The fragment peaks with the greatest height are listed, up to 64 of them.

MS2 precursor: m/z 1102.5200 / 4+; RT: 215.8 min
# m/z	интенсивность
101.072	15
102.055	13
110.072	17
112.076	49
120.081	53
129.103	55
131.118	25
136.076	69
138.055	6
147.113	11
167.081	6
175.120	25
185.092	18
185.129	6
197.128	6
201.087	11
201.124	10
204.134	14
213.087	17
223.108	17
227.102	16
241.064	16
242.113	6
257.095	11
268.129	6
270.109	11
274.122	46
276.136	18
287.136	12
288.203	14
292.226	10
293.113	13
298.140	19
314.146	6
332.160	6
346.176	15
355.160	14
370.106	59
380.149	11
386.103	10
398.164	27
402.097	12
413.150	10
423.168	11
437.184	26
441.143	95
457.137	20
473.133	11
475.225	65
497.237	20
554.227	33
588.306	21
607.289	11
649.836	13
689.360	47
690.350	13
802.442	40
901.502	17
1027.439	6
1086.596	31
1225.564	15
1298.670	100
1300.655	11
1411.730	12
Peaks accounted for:
ion	m/z
y1 +R	175.120
y4 +GNE	475.225
y5 +I	588.306
y6 +T	689.360
y7 +I	802.442
y8 +V	901.502
y10 +GQ	1086.596
y12 +PD	1298.670
y12 2+	649.836
y13 +L	1411.730
y2-NH3	287.136
PDG internal	270.109
AMA internal	274.122
PDGQ internal	398.164
C(+57.02)YV internal	423.168
LC(+57.02)Y internal	437.184
PDGQV internal	497.237
Q immonium	101.072
E immonium	102.055
Y immonium	136.076
First choice: KLC(+57.02)YVALDSEQ(+0.98)EMAMAASSSSVEKSYELPDGQVITIGNER
ID confidence: 0.40
Other possibilities: KLC(+57.02)YVALDSEQEMAMAASSSSVEKSYELPDGQVITIGNER picked at isotope +1 - 0.20
The extra dalton could be deamidation or an isotope peak.

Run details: The sample was prepared from Homo sapiens. Recorded for this sample: material: peripheral blood mononuclear cells; treatment: inflammatory stimulation; extract: nuclear proteins; method: Q Exactive LC-MS/MS. The experiment used HCD for fragmentation.